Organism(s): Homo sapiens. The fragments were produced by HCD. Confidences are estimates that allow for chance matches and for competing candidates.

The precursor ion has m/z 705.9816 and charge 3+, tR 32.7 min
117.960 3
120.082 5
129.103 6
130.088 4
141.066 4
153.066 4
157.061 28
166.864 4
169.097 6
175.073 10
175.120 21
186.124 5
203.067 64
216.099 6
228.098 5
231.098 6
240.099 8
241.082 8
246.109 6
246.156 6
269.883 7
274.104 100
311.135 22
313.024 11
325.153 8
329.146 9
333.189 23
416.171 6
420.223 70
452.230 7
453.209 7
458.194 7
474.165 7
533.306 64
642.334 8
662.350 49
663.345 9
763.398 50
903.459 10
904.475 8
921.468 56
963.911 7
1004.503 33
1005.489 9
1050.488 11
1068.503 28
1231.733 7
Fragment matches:
mz,ion
175.120,y1 +R
246.156,y2 +A
333.189,y3 +S
420.223,y4 +S
533.306,y5 +I
662.350,y6 +E
763.398,y7 +T
921.468,y9 +GT
1068.503,y10 +M[Oxidation]
203.067,b2 +SD
274.104,b3 +A
903.459,y9-H2O
452.230,y9-H2O 2+
1004.503,y10-CH4SO
1050.488,y10-H2O
474.165,b5-H2O
175.073,a2
246.109,a3
216.099,internal-SQ
231.098,internal-TE
Proposed sequence: SDAMSSQQNVM[Oxidation]GTTEISSAR, 99%
Modifications: oxidation on M11
Mass error: +1.0 ppm
Intensity explained: 74%
Precursor neutral mass: 2114.923 Da
Order taken from the database: S1-D2, M4-V10, G12-T13